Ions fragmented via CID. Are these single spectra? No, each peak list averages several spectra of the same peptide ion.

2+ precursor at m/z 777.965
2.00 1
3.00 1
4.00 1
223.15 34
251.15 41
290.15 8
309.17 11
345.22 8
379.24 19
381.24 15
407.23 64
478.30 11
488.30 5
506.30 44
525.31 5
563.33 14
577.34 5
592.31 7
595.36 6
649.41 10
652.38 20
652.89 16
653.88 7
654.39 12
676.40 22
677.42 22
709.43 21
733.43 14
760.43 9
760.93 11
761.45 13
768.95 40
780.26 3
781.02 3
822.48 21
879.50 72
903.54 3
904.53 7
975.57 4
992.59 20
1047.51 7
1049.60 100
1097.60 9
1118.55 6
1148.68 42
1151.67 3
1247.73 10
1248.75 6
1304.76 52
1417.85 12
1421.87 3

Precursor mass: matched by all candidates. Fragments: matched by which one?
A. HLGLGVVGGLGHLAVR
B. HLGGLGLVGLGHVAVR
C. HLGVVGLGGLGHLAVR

Candidate C, HLGVVGLGGLGHLAVR. The matched b and y ions number 16 for A, 7 for B and 22 for C.

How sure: firm, 99%
Peak assignments: 1049.60 y11, 879.50 y9, 407.23 b4, 1304.76 y14, 506.30 b5, 1148.68 y12, 251.15 b2, 768.95 precursor-H2O++, 223.15 a2, 676.40 b7, 822.48 y8, 709.43 y15++, 652.38 y6, 992.59 y10, 379.24 a4, 652.89 y14++, 563.33 b6, 733.43 b8, 1417.85 y15, 478.30 a5, 1247.73 y13, 1097.60 b12, 345.22 y3, 1248.75 y13 13C, 595.36 y5, 525.31 y11++, 488.30 b5-H2O, 975.57 y10-NH3, 903.54 b10